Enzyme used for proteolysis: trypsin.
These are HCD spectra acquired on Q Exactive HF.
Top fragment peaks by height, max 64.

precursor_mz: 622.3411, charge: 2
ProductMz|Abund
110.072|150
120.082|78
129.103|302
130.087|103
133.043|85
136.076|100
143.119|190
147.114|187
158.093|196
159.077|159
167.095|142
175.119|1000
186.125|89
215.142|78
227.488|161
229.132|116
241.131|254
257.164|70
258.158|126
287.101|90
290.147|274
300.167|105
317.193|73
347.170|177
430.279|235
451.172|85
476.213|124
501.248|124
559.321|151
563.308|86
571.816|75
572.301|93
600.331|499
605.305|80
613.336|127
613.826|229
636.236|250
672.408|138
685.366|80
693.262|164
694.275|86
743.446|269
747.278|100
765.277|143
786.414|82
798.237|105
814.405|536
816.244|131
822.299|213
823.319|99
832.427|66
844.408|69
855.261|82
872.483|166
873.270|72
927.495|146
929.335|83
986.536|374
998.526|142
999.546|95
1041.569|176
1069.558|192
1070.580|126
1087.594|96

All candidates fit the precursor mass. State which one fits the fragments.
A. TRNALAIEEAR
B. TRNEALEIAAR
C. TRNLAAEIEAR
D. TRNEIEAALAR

Candidate B, TRNEALEIAAR.

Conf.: 99%
Annotation: [(175.119, "y1"), (317.193, "y3"), (430.279, "y4"), (559.321, "y5"), (672.408, "y6"), (743.446, "y7"), (872.483, "y8"), (986.536, "y9"), (571.816, "y10++"), (258.158, "b2"), (501.248, "b4"), (685.366, "b6"), (814.405, "b7"), (927.495, "b8"), (998.526, "b9"), (1069.558, "b10"), (158.093, "y1-NH3"), (229.132, "y2-NH3"), (300.167, "y3-NH3"), (563.308, "y10-NH3++"), (241.131, "b2-NH3"), (786.414, "a7"), (1041.569, "a10"), (613.336, "p-H2O++"), (613.826, "p-NH3++")]